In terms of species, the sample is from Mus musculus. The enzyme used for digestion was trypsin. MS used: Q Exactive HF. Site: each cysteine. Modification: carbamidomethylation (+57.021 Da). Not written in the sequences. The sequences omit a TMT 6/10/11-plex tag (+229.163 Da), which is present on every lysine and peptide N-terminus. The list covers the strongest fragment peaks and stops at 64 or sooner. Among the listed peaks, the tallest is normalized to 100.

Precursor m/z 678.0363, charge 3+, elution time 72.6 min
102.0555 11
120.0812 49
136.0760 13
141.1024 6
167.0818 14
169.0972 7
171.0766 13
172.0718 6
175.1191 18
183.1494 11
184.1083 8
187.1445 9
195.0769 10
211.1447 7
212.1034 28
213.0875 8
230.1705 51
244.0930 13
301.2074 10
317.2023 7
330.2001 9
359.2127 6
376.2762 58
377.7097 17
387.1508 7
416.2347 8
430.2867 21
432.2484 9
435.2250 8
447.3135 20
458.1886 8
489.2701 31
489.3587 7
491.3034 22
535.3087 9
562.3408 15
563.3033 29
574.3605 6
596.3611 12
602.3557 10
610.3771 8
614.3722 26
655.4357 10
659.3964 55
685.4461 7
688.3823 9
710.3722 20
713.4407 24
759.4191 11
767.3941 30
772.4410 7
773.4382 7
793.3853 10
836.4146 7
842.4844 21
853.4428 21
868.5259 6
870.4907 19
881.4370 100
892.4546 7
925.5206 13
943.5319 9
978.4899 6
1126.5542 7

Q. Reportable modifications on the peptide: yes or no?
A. Nope.

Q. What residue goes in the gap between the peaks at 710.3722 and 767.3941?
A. That is a gap of 57.0219, so it matches glycine (G) (residue mass 57.0215).

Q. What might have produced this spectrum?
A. {"EGFFGNPLAPNPADK": "99%"}

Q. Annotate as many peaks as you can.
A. 102.0555 is immonium E, 120.0812 is immonium F, 141.1024 is int. AP-CO, 169.0972 is int. AP, 172.0718 is int. GN, 183.1494 is int. PL-CO, 184.1083 is int. NP-CO, 211.1447 is int. PL, 212.1034 is int. NP, 230.1705 is cleaved tag, 330.2001 is y4++, 359.2127 is b1, 376.2762 is y1, 416.2347 is b2, 491.3034 is y2, 535.3087 is a3, 562.3408 is y3, 563.3033 is b3, 659.3964 is y4, 710.3722 is b4, 767.3941 is b5, 773.4382 is y5, 853.4428 is a6, 870.4907 is y6, 881.4370 is b6, 978.4899 is b7

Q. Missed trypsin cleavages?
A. No.

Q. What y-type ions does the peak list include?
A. y1, y2, y3, y4, y5 and y6.